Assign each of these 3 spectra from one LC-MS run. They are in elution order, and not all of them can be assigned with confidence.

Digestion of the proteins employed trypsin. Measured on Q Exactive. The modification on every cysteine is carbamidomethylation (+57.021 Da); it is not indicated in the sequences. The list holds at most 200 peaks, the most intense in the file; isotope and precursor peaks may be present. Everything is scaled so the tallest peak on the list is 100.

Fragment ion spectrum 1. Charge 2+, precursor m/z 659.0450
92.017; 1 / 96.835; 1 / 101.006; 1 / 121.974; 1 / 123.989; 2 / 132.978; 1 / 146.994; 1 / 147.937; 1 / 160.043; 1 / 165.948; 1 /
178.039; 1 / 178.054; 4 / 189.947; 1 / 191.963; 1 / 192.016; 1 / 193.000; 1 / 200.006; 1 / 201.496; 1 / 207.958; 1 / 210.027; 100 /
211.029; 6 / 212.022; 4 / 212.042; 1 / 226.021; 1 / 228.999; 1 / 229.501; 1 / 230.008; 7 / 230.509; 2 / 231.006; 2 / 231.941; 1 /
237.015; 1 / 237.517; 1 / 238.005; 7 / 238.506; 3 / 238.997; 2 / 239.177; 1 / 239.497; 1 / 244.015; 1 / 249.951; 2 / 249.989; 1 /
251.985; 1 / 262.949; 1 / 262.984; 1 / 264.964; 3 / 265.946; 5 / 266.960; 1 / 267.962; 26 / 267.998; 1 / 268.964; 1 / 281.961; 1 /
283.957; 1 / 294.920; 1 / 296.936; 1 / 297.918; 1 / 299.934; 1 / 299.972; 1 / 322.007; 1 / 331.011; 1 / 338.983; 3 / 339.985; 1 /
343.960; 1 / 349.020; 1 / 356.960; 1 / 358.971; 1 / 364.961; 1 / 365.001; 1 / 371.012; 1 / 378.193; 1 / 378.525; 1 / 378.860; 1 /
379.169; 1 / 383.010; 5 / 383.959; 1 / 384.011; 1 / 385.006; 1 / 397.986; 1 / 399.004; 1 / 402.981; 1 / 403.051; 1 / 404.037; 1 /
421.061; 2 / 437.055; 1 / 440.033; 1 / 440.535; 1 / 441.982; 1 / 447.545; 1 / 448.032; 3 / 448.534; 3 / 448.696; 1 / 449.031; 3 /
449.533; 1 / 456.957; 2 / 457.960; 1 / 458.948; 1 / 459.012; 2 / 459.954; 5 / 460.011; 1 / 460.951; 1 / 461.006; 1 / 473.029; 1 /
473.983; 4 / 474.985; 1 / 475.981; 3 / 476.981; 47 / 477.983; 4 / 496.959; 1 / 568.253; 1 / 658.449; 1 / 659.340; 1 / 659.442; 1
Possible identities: no reliable match
Precursor neutral mass: 1316.075 Da

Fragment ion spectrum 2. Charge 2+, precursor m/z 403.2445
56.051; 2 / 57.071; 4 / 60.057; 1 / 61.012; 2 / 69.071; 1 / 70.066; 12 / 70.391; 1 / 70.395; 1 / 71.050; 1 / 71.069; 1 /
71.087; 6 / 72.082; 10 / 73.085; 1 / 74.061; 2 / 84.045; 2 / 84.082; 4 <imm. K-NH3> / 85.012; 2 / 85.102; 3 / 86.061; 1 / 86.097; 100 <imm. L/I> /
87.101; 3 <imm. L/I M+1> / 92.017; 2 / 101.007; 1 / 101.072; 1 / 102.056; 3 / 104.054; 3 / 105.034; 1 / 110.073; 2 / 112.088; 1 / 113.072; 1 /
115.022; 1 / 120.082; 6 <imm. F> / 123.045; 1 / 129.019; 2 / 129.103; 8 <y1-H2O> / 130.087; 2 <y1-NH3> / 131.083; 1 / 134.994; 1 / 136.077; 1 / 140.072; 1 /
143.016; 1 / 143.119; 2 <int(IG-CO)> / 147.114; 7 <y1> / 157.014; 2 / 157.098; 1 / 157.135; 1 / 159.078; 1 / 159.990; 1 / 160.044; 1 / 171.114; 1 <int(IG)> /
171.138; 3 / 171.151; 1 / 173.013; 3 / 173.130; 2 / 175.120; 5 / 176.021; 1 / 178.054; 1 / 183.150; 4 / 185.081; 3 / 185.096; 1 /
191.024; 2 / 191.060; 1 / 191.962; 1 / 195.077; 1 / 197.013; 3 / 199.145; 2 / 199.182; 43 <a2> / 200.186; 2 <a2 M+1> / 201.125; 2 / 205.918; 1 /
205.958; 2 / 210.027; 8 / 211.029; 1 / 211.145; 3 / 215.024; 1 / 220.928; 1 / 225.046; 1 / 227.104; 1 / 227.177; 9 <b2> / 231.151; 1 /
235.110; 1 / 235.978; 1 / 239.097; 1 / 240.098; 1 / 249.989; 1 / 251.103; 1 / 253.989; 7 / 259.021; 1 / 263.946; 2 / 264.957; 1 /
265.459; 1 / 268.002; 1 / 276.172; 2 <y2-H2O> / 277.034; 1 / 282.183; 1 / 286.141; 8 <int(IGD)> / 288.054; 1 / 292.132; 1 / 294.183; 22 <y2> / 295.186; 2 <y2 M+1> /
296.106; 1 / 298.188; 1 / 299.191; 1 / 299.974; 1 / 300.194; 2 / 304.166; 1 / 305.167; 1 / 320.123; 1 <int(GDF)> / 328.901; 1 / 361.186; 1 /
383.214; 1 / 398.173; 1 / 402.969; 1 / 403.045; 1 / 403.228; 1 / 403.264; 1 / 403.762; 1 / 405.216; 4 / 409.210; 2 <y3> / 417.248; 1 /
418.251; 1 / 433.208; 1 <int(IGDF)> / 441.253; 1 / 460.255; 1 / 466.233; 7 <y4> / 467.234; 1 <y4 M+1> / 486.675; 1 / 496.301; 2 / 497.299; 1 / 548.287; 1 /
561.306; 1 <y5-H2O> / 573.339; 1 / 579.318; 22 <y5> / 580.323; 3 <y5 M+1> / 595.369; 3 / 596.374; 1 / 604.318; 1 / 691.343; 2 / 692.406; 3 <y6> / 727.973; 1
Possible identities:
#1 LIIGDFK [probable, 95%]
Calculated monoisotopic mass: 804.4745 Da
Matched intensity: 60%
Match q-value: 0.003
Precursor neutral mass: 804.474 Da

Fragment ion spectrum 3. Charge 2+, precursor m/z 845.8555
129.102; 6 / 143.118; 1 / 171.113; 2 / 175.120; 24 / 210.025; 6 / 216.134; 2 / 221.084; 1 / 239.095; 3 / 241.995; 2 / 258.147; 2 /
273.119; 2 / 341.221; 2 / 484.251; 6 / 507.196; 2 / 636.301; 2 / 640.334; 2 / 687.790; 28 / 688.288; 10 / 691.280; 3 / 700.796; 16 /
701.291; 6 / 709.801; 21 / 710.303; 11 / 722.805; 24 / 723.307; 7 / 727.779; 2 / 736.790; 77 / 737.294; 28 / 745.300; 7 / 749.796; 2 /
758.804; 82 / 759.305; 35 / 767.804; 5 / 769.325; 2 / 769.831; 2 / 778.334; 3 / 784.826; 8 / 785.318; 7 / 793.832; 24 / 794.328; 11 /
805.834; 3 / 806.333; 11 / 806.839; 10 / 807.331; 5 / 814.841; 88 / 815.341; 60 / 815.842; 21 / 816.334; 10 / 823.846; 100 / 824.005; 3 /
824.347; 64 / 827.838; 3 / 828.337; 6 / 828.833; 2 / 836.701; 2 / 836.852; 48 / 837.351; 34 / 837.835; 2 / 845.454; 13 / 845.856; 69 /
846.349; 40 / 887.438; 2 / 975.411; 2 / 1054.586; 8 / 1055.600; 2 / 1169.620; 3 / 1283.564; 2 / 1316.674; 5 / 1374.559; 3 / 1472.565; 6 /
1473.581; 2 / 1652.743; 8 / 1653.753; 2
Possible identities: no confident match
Precursor neutral mass: 1689.696 Da